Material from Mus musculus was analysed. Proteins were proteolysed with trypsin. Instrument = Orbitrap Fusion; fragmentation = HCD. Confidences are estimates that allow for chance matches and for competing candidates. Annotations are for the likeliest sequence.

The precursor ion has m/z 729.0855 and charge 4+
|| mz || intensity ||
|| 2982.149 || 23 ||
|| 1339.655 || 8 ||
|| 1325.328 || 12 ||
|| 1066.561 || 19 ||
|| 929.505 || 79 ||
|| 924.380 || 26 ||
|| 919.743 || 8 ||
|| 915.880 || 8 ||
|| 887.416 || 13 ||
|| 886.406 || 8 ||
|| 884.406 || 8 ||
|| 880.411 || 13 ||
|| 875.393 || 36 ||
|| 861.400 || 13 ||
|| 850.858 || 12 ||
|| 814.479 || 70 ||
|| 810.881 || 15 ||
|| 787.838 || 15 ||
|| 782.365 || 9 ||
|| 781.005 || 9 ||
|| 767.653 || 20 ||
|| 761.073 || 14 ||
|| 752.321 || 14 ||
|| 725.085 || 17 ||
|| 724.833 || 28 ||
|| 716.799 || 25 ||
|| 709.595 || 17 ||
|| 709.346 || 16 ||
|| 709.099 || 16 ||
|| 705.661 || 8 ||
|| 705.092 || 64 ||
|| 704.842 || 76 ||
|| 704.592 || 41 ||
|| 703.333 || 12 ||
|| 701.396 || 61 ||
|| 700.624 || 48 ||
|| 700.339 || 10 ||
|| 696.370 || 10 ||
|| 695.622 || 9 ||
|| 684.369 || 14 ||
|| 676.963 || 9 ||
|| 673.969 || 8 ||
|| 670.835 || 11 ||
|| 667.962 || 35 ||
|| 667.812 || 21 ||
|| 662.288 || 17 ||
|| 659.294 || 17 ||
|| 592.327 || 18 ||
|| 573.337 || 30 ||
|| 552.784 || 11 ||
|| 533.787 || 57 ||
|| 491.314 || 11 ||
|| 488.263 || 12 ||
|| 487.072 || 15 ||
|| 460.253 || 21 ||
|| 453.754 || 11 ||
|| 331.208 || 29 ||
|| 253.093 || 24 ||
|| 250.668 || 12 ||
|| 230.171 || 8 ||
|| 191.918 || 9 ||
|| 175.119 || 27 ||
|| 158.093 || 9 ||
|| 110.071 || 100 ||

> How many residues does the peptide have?
Length: 24 residues.

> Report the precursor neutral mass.
2912.313 Da, i.e. (m/z − 1.00728) × 4.

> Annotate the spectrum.
175.119: y1 +R; 331.208: y3 +GV; 460.253: y4 +E; 573.337: y5 +I; 701.396: y6 +Q; 814.479: y7 +I; 929.505: y8 +D; 1066.561: y9 +H; 533.787: y9++; 1339.655: y12 +SGE; 592.327: b3 +(tmtpro)-TGE; 453.754: b6++ +SAR; 659.294: b9++ +S(ph)ED; 716.799: b10++ +D; 752.321: b11++ +A; 787.838: b12++ +A; 924.380: b15++ +SGE; 662.288: b16+++ +H; 700.624: b17+++ +D; 781.005: b19+++ +IQ; 158.093: y1-NH3; 684.369: y6-NH3; 488.263: b7-H3PO4++; 552.784: b8-H3PO4++; 667.812: b10-H3PO4++; 703.333: b11-H3PO4++; 782.365: b13-H3PO4++; 810.881: b14-H3PO4++; 850.858: b14-H2O++; 875.393: b15-H3PO4++; 915.880: b15-NH3++; 704.592: precursor-H3PO4++++; 724.833: precursor-NH3++++; 253.093: int(HD); 110.071: imm. H; 704.842: precursor-H3PO4++++ isotope; 705.092: precursor-H3PO4++++ 2nd isotope; 725.085: precursor-NH3++++ isotope

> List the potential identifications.
(tmtpro)-TGESARS(ph)EDDAASGEHDIQIEGVR (probable, 90%); or (tmtpro)-TGES(ph)ARSEDDAASGEHDIQIEGVR (outside chance, 10%)
Same sequence; the site is what is uncertain.